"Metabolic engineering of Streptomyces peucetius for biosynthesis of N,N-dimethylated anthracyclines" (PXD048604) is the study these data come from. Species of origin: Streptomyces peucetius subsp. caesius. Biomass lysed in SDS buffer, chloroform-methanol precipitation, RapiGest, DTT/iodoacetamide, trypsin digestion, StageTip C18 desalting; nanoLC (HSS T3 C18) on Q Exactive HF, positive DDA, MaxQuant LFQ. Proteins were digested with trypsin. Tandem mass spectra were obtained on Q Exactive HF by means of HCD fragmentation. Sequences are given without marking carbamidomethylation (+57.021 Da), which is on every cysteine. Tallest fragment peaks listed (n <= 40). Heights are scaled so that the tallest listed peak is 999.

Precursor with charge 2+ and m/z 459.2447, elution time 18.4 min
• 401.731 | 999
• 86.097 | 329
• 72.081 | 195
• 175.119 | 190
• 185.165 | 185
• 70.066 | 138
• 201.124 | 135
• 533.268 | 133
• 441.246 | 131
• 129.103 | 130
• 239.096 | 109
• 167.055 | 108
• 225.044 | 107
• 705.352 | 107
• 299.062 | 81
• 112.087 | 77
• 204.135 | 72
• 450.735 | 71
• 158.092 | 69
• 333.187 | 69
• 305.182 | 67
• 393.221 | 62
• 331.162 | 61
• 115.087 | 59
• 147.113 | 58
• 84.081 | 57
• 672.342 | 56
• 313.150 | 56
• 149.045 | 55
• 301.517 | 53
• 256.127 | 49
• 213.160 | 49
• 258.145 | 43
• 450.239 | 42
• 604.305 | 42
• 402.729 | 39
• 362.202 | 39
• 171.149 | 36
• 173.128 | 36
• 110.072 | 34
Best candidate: DLRAEASR
Confidence in the match: very likely, 90%
Mass error: +2.4 ppm | Share of listed intensity explained: 50% | Order not shown by the fragments: L2-R3, A4-E5, A6-S7
Fragment annotation:
  401.731 y7(2+)
  86.097 imm. L/I
  175.119 y1
  201.124 a2
  533.268 y5
  112.087 imm. R-17
  450.735 parent-17(2+)
  158.092 y1-17
  333.187 y3
  393.221 y7-17(2+)
  672.342 y6-17
  450.239 parent-18(2+)